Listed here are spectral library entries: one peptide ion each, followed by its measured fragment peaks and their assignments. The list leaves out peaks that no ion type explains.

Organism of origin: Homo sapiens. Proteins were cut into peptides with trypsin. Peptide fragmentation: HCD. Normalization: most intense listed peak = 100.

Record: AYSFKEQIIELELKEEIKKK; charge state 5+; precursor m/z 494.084
(101.071) 3 Imm-Q
(102.056) 6 Imm-E
(120.081) 12 Imm-F
(129.103) 34 y1-18
(136.076) 100 Imm-Y
(147.113) 7 y1
(207.113) 94 a2
(215.139) 9 IE-28 internal
(235.108) 22 b2
(243.134) 8 IE internal
(258.697) 6 y4^2
(275.208) 4 y2
(490.682) 6 precursor-17^5
(490.883) 4 precursor-17^5 M+1
(500.637) 5 y12^3
(508.332) 6 y8^2
(563.845) 6 y9-18^2
(572.852) 9 y9^2
(629.394) 25 y10^2
(666.734) 8 y16^3
(684.911) 16 y11-18^2
(693.914) 52 y11^2
(715.757) 6 y17^3
(744.766) 5 y18^3
(745.100) 9 y18^3 M+1
(750.457) 26 y12^2
(774.472) 4 y6
(806.998) 3 y13^2
(902.571) 4 y7
(935.553) 3 y15^2
Conf.: near certain, 99%